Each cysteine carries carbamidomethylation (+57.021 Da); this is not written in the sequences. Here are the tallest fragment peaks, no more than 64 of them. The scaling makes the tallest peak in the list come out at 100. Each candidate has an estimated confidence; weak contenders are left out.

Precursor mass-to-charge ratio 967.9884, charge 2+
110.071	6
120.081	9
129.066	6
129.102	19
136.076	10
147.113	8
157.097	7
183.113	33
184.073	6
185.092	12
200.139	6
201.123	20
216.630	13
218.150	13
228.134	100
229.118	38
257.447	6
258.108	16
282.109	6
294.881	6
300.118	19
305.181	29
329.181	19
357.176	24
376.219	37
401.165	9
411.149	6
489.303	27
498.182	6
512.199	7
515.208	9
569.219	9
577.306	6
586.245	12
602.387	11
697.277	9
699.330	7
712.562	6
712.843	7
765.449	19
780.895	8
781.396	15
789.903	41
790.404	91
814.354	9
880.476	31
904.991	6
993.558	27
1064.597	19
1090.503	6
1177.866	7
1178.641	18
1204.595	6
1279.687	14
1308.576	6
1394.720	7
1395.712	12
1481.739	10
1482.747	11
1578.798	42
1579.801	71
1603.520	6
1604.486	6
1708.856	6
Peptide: GAVEPSDTNALDYIIASAK - 99%
PTMs: none; Molecular formula: C84H135N21O31; Error: -0.5 ppm; Explained intensity: 71%; Backbone bonds with an ion: 17 of 18; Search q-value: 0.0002; Observed mass: 1933.962 Da
What each peak is: 147.113 y1 | 218.150 y2 | 305.181 y3 | 376.219 y4 | 489.303 y5 | 602.387 y6 | 765.449 y7 | 880.476 y8 | 993.558 y9 | 1064.597 y10 | 1178.641 y11 | 1279.687 y12 | 1394.720 y13 | 1481.739 y14 | 1578.798 y15 | 789.903 y15^2+ | 129.066 b2 | 228.134 b3 | 357.176 b4 | 129.102 y1-H2O | 201.123 y2-NH3 | 780.895 y15-H2O^2+ | 781.396 y15-NH3^2+ | 200.139 a3 | 329.181 a4 | 157.097 internal-PS-CO | 185.092 internal-PS | 229.118 internal-VE | 282.109 internal-PSD-H2O | 300.118 internal-PSD | 401.165 internal-PSDT | 515.208 internal-PSDTN | 586.245 internal-PSDTNA | 136.076 immonium Y | 1482.747 y14 M+1 | 1579.801 y15 M+1

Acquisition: The analysed material came from Phaffia rhodozyma. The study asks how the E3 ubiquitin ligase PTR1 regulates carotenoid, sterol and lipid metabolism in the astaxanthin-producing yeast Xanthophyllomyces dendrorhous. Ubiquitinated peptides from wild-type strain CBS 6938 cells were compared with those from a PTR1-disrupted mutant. Conditions of this sample: strain: CBS 6938; genotype: wild type; material: cells; time: 12 h culture; extract: K-ε-GG ubiquitin remnant peptide enrichment. Enzymatic digestion was performed using trypsin. MS/MS on Q Exactive HF-X, fragmentation by HCD.